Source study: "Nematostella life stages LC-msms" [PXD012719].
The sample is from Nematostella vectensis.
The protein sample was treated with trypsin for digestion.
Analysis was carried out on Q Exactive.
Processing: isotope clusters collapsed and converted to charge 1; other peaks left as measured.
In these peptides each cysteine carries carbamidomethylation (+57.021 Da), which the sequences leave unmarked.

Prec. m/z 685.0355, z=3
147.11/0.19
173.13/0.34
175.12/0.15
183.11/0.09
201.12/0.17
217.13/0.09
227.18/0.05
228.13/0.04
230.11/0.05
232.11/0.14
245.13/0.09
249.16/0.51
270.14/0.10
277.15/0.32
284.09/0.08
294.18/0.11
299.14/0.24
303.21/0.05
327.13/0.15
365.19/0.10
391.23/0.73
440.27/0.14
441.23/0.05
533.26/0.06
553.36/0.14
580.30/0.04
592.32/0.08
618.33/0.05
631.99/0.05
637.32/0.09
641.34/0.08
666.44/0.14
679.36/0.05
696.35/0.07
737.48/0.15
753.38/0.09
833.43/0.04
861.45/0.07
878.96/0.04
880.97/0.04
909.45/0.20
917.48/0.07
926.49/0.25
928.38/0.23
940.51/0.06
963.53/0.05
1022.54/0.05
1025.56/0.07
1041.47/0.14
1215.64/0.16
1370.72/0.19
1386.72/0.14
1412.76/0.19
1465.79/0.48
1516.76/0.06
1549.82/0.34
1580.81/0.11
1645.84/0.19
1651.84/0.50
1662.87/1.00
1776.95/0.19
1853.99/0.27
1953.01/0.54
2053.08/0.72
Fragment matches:
- y1, 147.11
- a2, 249.16
- b2, 277.15
- y2, 294.18
- int. LNH, 365.19
- y3, 391.23
- b5, 641.34
- parent-NH3(3+), 679.36
- y12, 1412.76
- y13, 1549.82
- b14-NH3, 1645.84
- b14, 1662.87
- y15, 1776.95
Proposed sequence: YLLNHINVAQQRPDPFK
Probability: 90%
Modifications: none
Calculated mass: 2052.0905 Da
Error: -2.8 ppm
Matched intensity: 35%
Species: Nematostella vectensis
Precursor neutral mass: 2052.085 Da
Residues whose order the peaks leave open: Y1-L2, L3-N4, I6-D14